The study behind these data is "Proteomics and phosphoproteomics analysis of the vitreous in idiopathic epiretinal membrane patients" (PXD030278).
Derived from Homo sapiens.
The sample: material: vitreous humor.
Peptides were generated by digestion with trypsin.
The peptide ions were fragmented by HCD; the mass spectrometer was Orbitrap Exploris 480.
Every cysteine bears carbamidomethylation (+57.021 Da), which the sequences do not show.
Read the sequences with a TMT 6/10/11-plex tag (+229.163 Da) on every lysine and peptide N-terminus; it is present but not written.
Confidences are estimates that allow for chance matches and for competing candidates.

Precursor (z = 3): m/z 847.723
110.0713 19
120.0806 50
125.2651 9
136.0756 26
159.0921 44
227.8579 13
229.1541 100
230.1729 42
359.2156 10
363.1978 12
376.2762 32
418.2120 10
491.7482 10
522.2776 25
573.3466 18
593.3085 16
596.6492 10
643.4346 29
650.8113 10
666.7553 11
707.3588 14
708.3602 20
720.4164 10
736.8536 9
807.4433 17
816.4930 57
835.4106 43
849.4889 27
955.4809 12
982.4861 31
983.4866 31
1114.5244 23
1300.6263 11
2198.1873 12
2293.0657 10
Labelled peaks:
* 120.0806 = immonium F
* 136.0756 = immonium Y
* 159.0921 = immonium W
* 229.1541 = y2
* 230.1729 = tag ion
* 359.2156 = b1
* 522.2776 = b2
* 593.3085 = b3
* 707.3588 = b4
* 835.4106 = b5
* 982.4861 = b6
* 983.4866 = b6 isotope
Candidate sequences: {"EYANQFMWEYSTNYGQAPL": "90%"}
PTMs: only the fixed ones
Chemical formula: C114[13C]4H162N25[15N]O35S
Calculated mass: 2540.1521 Da
Matched intensity: 53%
Bond coverage: 7 of 18
Source protein: Vitamin D-binding protein (GC, P02774)
Position in protein: 154-172
Observed mass: 2540.147 Da